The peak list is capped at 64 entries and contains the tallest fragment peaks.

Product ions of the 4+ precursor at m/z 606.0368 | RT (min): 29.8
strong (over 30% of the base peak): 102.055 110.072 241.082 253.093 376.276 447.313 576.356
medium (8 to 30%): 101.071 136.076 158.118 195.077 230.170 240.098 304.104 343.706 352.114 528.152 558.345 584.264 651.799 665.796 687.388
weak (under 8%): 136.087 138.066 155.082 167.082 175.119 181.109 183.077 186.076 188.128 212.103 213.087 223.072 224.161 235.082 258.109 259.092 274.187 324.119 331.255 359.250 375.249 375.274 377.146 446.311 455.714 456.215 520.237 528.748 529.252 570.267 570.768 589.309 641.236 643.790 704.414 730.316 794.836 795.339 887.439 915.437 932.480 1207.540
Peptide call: HDC[Carbamidomethyl]DLLREQYEEEQEAK[TMT6plex]
Conf.: almost certain
PTMs: carbamidomethylation on C3 and a TMT 6/10/11-plex tag on K17
Elemental formula: C98[13C]4H158N27[15N]O38S
Error: +2.6 ppm
Backbone bonds with an ion: 13 of 16
Neutral mass: 2420.118 Da
Residues whose order the peaks leave open: H1-D2, C3-D4, L6-R7
Assigned peaks: imm(Q) at 101.071, imm(E) at 102.055, imm(H) at 110.072, imm(Y) at 136.076, y2²⁺ at 224.161, intact tag at 230.170, b2-H2O at 235.082, internal-EQ-H2O at 240.098, internal-EE-H2O at 241.082, b2 at 253.093, internal-EQ at 258.109, internal-EE at 259.092, y4-H2O²⁺ at 343.706, y1-NH3 at 359.250, y1 at 376.276, y2 at 447.313, b7²⁺ at 455.714, b7²⁺+i at 456.215, b8²⁺ at 520.237, b4 at 528.152, y3-H2O at 558.345, y3 at 576.356, b9²⁺ at 584.264, b5 at 641.236, b10²⁺ at 665.796, y4-NH3 at 687.388, y4 at 704.414, b11²⁺ at 730.316, b12²⁺ at 794.836, b12²⁺+i at 795.339

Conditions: Organism(s): Mus musculus. The sample: strain: C57BL/6 background; material: tibialis anterior muscle; health: mixed: healthy and Duchenne muscular dystrophy models; time: 80 weeks of age; multiplexed genotypes: wild type, mdx, mdx52 (3 mice each); fraction: IEF fraction 31. The enzyme used for digestion was trypsin. Tandem mass spectra were obtained on Q Exactive by means of HCD fragmentation.